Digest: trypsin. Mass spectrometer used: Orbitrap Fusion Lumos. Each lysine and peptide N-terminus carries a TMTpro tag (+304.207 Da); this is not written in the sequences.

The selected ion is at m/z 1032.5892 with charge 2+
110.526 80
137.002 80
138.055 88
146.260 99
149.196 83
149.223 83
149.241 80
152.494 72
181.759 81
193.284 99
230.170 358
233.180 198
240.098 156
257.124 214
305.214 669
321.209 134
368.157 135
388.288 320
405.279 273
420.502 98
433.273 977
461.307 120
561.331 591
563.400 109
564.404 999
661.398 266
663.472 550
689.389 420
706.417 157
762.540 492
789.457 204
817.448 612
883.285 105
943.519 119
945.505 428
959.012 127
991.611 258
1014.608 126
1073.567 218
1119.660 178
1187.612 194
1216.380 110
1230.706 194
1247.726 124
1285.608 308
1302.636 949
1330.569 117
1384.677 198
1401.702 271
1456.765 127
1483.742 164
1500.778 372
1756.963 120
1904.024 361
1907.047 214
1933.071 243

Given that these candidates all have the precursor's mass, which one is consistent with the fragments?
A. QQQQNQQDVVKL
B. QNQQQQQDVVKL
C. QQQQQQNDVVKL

C, peptide QQQQQQNDVVKL. How many b and y ions does each candidate match? 13 for A, 9 for B and 17 for C.

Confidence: 0.99
Annotation:
m/z 257.124: int(QQ)
m/z 305.214: whole tag
m/z 405.279: a(1)
m/z 433.273: b(1)
m/z 561.331: b(2)
m/z 564.404: y(2)
m/z 661.398: a(3)
m/z 663.472: y(3)
m/z 689.389: b(3)
m/z 762.540: y(4)
m/z 789.457: a(4)
m/z 817.448: b(4)
m/z 945.505: b(5)
m/z 991.611: y(6)
m/z 1073.567: b(6)
m/z 1119.660: y(7)
m/z 1187.612: b(7)
m/z 1230.706: y(8)-NH3
m/z 1247.726: y(8)
m/z 1285.608: b(8)-NH3
m/z 1302.636: b(8)
m/z 1384.677: b(9)-NH3
m/z 1401.702: b(9)
m/z 1483.742: b(10)-NH3
m/z 1500.778: b(10)
m/z 1933.071: b(11)